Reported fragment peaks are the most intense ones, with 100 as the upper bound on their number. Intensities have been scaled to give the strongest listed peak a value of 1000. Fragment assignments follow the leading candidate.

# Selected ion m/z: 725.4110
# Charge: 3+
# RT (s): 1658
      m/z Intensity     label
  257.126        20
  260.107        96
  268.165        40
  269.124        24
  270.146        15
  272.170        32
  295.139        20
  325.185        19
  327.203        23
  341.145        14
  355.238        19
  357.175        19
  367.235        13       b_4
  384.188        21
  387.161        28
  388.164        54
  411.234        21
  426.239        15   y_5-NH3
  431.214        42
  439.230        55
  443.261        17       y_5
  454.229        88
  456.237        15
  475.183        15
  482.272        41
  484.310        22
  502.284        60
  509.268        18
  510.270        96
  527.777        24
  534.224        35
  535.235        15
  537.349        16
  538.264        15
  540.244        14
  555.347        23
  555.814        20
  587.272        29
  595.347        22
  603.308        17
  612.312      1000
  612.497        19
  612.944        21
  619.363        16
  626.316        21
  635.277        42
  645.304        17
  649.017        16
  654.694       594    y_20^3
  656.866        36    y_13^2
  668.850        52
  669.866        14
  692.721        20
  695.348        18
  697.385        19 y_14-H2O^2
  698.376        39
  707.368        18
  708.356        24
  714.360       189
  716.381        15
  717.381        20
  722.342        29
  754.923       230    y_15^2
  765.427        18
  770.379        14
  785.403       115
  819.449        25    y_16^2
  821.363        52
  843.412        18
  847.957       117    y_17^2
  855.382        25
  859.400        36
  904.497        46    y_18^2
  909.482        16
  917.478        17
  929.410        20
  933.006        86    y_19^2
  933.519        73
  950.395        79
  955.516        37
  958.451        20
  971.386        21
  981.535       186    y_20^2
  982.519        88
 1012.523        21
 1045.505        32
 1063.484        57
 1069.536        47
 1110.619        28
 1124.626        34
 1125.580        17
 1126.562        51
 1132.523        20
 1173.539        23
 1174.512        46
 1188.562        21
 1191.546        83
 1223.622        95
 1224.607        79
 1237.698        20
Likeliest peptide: VLPGLGEPVPVRLETSSPAAGK (confidence 90%)
Formula: C97H164N26O30; Intensity explained: 25%; Bonds covered: 8 of 21; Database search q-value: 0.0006; Neutral mass: 2173.211 Da

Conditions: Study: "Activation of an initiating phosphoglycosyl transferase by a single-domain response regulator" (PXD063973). The analysed material came from Myxococcus xanthus DK 1622. Conditions of this sample: strain: DK1622 background; material: cells. Proteolysis: trypsin. These are HCD spectra acquired on Orbitrap Exploris 480.